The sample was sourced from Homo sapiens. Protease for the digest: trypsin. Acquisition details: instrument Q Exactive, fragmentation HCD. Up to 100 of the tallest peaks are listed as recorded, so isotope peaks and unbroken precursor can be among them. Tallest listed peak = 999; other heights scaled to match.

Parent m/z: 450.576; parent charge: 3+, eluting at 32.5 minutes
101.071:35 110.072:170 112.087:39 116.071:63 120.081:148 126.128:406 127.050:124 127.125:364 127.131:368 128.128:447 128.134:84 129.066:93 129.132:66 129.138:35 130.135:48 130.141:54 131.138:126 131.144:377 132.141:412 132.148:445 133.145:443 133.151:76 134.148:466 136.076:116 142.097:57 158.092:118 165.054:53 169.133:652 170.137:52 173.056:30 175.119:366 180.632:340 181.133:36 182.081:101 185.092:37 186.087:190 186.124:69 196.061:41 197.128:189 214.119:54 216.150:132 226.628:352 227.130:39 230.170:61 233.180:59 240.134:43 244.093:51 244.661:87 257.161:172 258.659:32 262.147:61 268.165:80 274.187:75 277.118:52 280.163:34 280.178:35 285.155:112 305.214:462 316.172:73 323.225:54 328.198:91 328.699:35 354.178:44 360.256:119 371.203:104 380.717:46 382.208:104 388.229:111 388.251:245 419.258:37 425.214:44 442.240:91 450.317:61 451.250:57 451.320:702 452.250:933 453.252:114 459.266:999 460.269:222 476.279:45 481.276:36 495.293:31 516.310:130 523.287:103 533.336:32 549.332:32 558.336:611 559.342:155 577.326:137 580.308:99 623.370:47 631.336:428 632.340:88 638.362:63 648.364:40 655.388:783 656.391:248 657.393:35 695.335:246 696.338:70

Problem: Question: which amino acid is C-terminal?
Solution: Residue: arginine (R).

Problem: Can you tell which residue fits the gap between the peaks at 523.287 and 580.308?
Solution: Measured gap 57.021 versus residue mass 57.021: a match to glycine (G).

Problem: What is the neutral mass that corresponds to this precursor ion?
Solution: Neutral mass = 3 × (m/z − 1.00728) = 1348.706 Da.

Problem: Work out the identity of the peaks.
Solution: y1 +R 175.119 | y2 +V 274.187 | y3 +N 388.229 | y4 +A 459.266 | y5 +V 558.336 | y6 +P 655.388 | y6^2 328.198 | b1 +(tmtpro)-M(ox) 452.250 | b2 +A 523.287 | b3 +G 580.308 | b4 +D 695.335 | y1-NH3 158.092 | y2-NH3 257.161 | y3-NH3 371.203 | y4-NH3 442.240 | y6-NH3 638.362 | b3-CH4SO 516.310 | b4-CH4SO 631.336 | a2 495.293 | int AG-CO 101.071 | int AG 129.066 | int PV-CO 169.133 | int GD 173.056 | int AN 186.087 | int NV-CO 186.124 | int PV 197.128 | int NV 214.119 | int AGD 244.093 | int PVA 268.165 | int VAN 285.155 | int PVAN 382.208 | int PVANV 481.276 | imm R-NH3 112.087 | whole tag 305.214 | reporter ion 126.128 | reporter ion 127.125 | reporter ion 127.131 | reporter ion 128.128 | reporter ion 128.134 | reporter ion 129.132 | reporter ion 129.138 | reporter ion 130.135 | reporter ion 130.141 | reporter ion 131.138 | reporter ion 131.144 | reporter ion 132.141 | reporter ion 132.148 | reporter ion 133.145 | reporter ion 133.151 | reporter ion 134.148 | int PV-CO M+1 170.137 | y6^2 M+1 328.699 | b1 M+1 453.252 | y4 M+1 460.269 | y5 M+1 559.342 | b4-CH4SO M+1 632.340 | y6 M+1 656.391 | y6 M+2 657.393 | b4 M+1 696.338

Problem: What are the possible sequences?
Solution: (tmtpro)-M(ox)AGDPVANVR (high, 99%)